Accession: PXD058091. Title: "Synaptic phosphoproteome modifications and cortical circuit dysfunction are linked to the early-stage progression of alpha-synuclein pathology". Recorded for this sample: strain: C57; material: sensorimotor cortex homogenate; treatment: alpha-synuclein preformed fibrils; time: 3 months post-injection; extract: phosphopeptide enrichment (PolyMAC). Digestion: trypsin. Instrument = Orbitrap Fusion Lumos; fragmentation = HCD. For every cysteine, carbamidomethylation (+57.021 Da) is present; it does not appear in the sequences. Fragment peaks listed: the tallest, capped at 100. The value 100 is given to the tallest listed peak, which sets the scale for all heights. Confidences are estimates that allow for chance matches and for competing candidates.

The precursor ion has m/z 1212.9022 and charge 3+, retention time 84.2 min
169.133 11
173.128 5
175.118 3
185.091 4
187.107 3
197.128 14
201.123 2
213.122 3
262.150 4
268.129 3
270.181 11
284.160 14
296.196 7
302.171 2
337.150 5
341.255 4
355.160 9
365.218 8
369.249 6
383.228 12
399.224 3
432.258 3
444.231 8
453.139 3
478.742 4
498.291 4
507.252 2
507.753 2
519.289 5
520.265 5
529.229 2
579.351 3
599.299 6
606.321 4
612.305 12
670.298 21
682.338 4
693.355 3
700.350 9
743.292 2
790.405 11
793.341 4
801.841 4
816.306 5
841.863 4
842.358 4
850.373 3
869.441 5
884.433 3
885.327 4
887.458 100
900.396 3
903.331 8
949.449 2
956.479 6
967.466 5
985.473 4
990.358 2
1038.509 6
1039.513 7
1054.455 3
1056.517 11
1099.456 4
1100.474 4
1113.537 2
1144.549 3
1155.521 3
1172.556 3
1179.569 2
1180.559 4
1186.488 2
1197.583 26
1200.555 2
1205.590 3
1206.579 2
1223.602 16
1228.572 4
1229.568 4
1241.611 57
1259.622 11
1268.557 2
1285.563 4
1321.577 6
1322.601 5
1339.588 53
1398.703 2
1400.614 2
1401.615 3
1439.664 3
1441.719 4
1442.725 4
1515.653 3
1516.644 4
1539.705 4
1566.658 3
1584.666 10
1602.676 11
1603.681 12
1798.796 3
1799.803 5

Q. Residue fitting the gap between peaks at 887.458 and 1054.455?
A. Between the peaks lies a gap of 166.997, matching serine (S) with phosphorylation, for which the residue mass is 166.998.

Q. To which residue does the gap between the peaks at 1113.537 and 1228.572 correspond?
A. The spacing of 115.035 matches aspartate (D), whose residue mass is 115.027.

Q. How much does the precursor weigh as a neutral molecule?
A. From (m/z − 1.00728) × 3 we get 3635.685 Da.

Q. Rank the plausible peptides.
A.
1) VGLVEDSPSTAGDGDDSPVVSLTVPSTS(ph)PPSSSGLSR	85%
2) VGLVEDSPSTAGDGDDSPVVSLTVPS(ph)TSPPSSSGLSR	10%

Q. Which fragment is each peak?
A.
175.118 → y1 +R
262.150 → y2 +S
432.258 → y4 +GL
519.289 → y5 +S
606.321 → y6 +S
693.355 → y7 +S
790.405 → y8 +P
887.458 → y9 +P
444.231 → y9(2+)
1054.455 → y10 +S(ph)
1339.588 → y13 +PST
670.298 → y13(2+)
1539.705 → y15 +TV
270.181 → b3 +VGL
369.249 → b4 +V
498.291 → b5 +E
700.350 → b7 +DS
884.433 → b9 +PS
985.473 → b10 +T
1056.517 → b11 +A
1113.537 → b12 +G
1228.572 → b13 +D
1400.614 → b15 +GD
1515.653 → b16 +D
1602.676 → b17 +S
1798.796 → b19 +PV
869.441 → y9-H2O
956.479 → y10-H3PO4
478.742 → y10-H3PO4(2+)
1144.549 → y12-H3PO4
1241.611 → y13-H3PO4
1321.577 → y13-H2O
1441.719 → y15-H3PO4
682.338 → b7-H2O
967.466 → b10-H2O
1038.509 → b11-H2O
1584.666 → b17-H2O
341.255 → a4
169.133 → internal-PV-CO
173.128 → internal-SL-CO
185.091 → internal-SP
187.107 → internal-VS
197.128 → internal-PV
201.123 → internal-SL
284.160 → internal-SPV
296.196 → internal-PVV
302.171 → internal-SLT
383.228 → internal-SPVV
399.224 → internal-GLVE
453.139 → internal-PSTS(ph)
1039.513 → b11-H2O+i
1229.568 → b13+i
1401.615 → b15+i
1442.725 → y15-H3PO4+i
1516.644 → b16+i
1603.681 → b17+i
1799.803 → b19+i

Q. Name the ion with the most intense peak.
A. The annotation at m/z 887.458 is y9, which stands for the last 9 residues (PPSSSGLSR), charge 1+.

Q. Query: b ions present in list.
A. b3, b4, b5, b7, b9, b10, b11, b12, b13, b15, b16, b17 and b19.

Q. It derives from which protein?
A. Phosphofurin acidic cluster sorting protein 1 (Pacs1, Q8K212), residues 752 to 788.